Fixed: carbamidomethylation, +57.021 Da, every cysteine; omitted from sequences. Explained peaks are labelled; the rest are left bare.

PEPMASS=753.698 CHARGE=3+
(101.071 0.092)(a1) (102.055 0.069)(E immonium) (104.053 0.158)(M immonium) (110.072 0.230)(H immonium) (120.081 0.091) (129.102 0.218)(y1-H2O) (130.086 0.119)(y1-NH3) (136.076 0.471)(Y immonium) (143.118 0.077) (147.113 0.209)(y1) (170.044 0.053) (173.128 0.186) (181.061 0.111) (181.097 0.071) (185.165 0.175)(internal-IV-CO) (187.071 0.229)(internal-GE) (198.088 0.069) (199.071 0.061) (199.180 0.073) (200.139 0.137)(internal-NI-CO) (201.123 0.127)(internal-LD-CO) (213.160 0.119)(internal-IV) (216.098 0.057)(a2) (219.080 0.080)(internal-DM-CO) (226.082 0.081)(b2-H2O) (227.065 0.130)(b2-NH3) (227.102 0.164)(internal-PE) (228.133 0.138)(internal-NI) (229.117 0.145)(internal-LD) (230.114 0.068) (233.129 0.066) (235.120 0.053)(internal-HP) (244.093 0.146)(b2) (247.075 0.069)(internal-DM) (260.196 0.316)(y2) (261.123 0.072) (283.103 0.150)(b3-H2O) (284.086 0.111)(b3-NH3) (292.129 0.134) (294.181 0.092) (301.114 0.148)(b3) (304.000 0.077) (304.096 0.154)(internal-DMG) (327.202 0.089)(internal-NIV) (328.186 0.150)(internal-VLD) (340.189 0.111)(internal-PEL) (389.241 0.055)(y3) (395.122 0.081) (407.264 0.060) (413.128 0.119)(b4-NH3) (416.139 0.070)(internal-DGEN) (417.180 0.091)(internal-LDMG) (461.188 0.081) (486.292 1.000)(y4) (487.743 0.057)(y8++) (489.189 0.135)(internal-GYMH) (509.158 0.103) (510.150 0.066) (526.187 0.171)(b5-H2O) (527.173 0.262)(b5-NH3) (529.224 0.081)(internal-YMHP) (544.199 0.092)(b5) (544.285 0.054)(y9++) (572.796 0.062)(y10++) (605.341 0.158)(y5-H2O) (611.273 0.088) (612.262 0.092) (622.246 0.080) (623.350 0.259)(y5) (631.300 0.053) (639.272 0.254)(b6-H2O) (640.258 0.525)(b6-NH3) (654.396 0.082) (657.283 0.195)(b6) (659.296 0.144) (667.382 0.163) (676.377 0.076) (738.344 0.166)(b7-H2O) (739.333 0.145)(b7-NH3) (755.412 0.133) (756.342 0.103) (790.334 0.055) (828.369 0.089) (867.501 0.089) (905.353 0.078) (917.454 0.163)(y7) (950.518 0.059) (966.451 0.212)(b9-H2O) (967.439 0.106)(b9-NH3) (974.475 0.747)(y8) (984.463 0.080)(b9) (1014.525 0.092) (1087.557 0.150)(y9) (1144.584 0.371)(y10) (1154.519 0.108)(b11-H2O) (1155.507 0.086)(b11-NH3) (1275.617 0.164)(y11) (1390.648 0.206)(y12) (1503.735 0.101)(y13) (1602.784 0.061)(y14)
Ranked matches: {"QDGENIVLDMGLGYMHPELK": "99%"}
Modifications: none | Calculated mass: 2258.0711 Da | Bonds covered: 16 of 19 | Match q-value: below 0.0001 | Protein: Ribonuclease Y (rny, A0AAI8ML21) | Species: Helicobacter cinaedi | Observed mass: 2258.072 Da

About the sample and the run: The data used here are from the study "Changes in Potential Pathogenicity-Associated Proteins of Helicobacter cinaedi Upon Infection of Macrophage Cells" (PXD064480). Derived from Helicobacter cinaedi CCUG 18818 = ATCC BAA-847. The enzyme used for digestion was trypsin. Spectra were acquired on Q Exactive HF.